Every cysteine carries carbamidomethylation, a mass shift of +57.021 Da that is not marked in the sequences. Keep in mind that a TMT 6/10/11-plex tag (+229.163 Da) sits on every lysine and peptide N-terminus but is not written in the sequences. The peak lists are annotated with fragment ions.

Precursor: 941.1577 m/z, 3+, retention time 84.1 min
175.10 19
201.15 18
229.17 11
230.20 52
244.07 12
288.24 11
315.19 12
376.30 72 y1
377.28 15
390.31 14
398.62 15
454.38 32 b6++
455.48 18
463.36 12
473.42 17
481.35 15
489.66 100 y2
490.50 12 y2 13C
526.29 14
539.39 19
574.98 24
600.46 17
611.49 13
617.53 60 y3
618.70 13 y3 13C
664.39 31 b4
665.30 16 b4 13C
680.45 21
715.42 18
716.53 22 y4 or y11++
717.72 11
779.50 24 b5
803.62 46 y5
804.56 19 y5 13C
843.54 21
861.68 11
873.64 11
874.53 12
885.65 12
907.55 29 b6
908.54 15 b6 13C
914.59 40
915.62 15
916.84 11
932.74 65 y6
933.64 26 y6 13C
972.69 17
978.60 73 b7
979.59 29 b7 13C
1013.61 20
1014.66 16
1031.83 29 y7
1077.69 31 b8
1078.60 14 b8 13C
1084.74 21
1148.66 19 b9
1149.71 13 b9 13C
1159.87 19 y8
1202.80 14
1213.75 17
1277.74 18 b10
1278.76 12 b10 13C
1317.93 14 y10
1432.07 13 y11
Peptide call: M(ox)ESADQAVAELNGTQVESVQLK
Reliability: 0.99
Chemical formula: C113[13C]8H203N29[15N]2O43S
Theoretical neutral mass: 2820.4581 Da
Precursor error: -2.4 ppm
Cleavages seen: 16 of 21
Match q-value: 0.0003
Protein's organism: Homo sapiens
Measured neutral mass: 2820.451 Da
Residues the ladder does not order: M1-A4, G13-T14, S18-V19

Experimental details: This sample is of Homo sapiens origin. enzyme=trypsin. Acquisition details: instrument Orbitrap Fusion, fragmentation HCD. Fragment tolerance: 0.5 m/z.